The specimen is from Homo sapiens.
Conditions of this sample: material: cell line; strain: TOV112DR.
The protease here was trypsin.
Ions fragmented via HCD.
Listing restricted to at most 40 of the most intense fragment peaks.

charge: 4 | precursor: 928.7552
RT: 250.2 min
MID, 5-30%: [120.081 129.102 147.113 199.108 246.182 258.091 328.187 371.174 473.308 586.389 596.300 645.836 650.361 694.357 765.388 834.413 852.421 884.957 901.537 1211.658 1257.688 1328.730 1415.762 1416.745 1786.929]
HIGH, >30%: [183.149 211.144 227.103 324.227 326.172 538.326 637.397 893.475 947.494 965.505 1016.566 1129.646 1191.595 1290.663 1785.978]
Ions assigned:
147.113 → y1 +K
246.182 → y2 +V
473.308 → y4 +NI
586.389 → y5 +L
901.537 → y8 +DSI
1016.566 → y9 +D
1129.646 → y10 +L
1257.688 → y11 +Q
1328.730 → y12 +A
1415.762 → y13 +S
893.475 → y16(2+) +PC(+57.02)L
1211.658 → y22(2+)
650.361 → b6
765.388 → b7 +D
852.421 → b8 +S
965.505 → b9 +L
1191.595 → b11 +PE
596.300 → b11(2+)
1290.663 → b12 +V
645.836 → b12(2+)
694.357 → b13(2+) +P
129.102 → y1-18
884.957 → y16-17(2+)
834.413 → b8-18
947.494 → b9-18
183.149 → internal-LP-28
199.108 → internal-PE-28
211.144 → internal-LP
227.103 → internal-PE
258.091 → internal-PC(+57.02)
324.227 → internal-PLL
326.172 → internal-PEV
328.187 → internal-LVD
371.174 → internal-PC(+57.02)L
538.326 → internal-PLLVD
Peptide call: ASHIQLDSLPEVPLLVDVPC(+57.02)LSAQLDDSILNIVK
Probability: 99%
Mods: carbamidomethylation on C20
Chemical formula: C165H275N41O53S
Calculated mass: 3710.9805 Da
Precursor mass error: +3.0 ppm
Explained intensity: 90%
Cleavages seen: 18 of 33
From protein: Cytokine receptor-like factor 3 (CRLF3, Q8IUI8)
Position in protein: 135-168
Protein's organism: Homo sapiens
Measured neutral mass: 3710.992 Da